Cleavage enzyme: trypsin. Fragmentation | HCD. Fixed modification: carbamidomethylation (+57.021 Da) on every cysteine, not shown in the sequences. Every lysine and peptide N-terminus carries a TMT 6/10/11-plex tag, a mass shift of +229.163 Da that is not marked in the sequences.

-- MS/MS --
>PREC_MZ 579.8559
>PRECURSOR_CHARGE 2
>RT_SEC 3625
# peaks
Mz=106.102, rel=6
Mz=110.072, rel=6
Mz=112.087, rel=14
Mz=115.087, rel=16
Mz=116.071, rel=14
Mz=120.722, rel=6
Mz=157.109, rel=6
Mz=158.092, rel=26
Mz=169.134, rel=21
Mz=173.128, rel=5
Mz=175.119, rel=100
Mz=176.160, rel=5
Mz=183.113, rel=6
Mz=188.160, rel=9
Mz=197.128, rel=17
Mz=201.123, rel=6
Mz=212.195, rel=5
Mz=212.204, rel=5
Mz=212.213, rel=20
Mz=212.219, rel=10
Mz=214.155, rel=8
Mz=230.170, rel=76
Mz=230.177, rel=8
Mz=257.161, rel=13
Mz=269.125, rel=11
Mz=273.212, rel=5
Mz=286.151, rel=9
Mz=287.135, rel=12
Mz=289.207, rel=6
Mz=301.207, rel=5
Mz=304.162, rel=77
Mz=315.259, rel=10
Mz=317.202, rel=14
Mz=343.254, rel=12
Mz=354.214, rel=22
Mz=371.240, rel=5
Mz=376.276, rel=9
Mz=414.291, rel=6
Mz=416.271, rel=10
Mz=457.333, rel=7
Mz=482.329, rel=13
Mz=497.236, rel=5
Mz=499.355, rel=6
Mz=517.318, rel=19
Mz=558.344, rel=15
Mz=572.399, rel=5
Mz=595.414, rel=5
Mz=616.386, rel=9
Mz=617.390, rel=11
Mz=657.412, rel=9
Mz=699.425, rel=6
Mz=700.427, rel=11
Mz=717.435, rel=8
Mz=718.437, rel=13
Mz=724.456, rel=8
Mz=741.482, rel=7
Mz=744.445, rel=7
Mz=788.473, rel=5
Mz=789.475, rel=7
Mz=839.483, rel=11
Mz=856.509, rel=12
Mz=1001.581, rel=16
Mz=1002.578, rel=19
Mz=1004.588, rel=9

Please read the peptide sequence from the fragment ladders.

Taking the precursor at m/z 579.8559 with its charge of 2+, we get a neutral mass of 1157.697 Da.

b ions: N-terminus first, starting mass one proton (1.007):
b1 317.202: +316.195 = S with the terminal +229.16
b2 416.271: +99.069 = V
b3 517.318: +101.047 = T
b4 616.386: +99.068 = V
b5 717.435: +101.049 = T
b6 788.473: +71.038 = A
Delta mass, final b ion to full peptide (MH+ minus water): 352.22 = a gap, not read here

What the steps support is SVTVTA<gap 352.22>; they leave the rest open.

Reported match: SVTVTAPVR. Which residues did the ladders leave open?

352.22: PVR, 352.222 by calculation
The whole peptide comes to 1157.697 Da, against 1157.697 measured.

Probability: 0.99
Fragment assignments:
112.087	imm(R-NH3)
157.109	y1-H2O
158.092	y1-NH3
175.119	y1
230.170	tag ion
257.161	y2-NH3
289.207	a1
317.202	b1
354.214	y3-NH3
371.240	y3
416.271	b2
517.318	b3
616.386	b4
699.425	b5-H2O
717.435	b5
788.473	b6